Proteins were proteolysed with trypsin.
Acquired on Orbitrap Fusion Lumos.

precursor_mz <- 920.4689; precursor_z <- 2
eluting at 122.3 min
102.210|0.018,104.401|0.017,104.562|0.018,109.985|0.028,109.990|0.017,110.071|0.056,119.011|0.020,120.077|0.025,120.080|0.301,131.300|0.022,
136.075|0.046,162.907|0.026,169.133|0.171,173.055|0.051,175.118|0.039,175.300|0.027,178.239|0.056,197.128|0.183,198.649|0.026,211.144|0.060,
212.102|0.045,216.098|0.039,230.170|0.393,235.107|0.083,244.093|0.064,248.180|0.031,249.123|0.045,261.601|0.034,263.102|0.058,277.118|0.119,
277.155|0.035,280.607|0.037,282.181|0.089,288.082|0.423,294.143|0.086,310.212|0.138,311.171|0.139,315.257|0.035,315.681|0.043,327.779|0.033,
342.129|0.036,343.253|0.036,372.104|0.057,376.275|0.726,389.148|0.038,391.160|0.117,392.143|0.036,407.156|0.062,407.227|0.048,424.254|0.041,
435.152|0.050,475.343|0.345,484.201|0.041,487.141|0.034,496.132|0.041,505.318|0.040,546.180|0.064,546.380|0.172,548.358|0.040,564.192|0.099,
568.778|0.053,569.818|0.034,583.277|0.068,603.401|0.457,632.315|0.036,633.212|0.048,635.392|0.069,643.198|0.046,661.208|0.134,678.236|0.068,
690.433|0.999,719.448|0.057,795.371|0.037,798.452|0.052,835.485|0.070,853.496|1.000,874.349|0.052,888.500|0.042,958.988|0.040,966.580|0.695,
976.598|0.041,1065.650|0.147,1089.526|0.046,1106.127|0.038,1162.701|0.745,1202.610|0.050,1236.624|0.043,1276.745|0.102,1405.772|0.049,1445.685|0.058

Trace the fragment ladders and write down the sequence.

For precursor m/z 920.4689 and charge 2+: neutral mass 1838.923 Da.

The y series goes from the C-terminus, and its starting value is water plus a proton (19.018):
y1 376.275: +357.257 = K(+229.16)
y2 475.343: +99.068 = V
y3 546.380: +71.037 = A
y4 603.401: +57.021 = G
y5 690.433: +87.032 = S
y6 853.496: +163.063 = Y
y7 966.580: +113.084 = L/I
y8 1065.650: +99.070 = V
y9 1162.701: +97.051 = P
y10 1276.745: +114.044 = N
MH+ minus the last y ion: 563.19 = residues left unassigned

The b ladder begins at 1.007 (a proton) and is read from the N-terminus:
b2 173.055: +172.048 = a gap that fits D + G (order open)
b3 288.082: +115.027 = D
b4 435.152: +147.070 = F
b5 564.192: +129.040 = E
b6 678.236: +114.044 = N
b8 874.349: +196.113 = a gap that fits P + V (order open)

These steps get as far as [gap 172.048]DFENPVLYSGAVK[TMT6plex], leaving the gaps open. Any L could be I.

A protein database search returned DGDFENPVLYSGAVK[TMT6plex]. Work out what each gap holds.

172.048: DG, 172.048 by calculation
Peptide mass: 1838.925 Da (calculated).

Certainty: 0.99
Assigned peaks:
120.080  immonium F
136.075  immonium Y
169.133  internal PV-CO
173.055  b2
197.128  internal PV
212.102  internal NP
216.098  internal SGA
230.170  tag ion
235.107  internal DF-CO
244.093  internal EN
249.123  internal FE-CO
263.102  internal DF
277.118  internal FE
277.155  internal LY
288.082  b3
310.212  internal PVL
311.171  internal NPV
376.275  y1
391.160  internal FEN
392.143  internal DFE
407.156  a4
424.254  internal NPVL
435.152  b4
475.343  y2
546.180  b5-H2O
546.380  y3
564.192  b5
603.401  y4
661.208  b6-NH3
678.236  b6
690.433  y5
835.485  y6-H2O
853.496  y6
874.349  b8
966.580  y7
1065.650  y8
1162.701  y9
1276.745  y10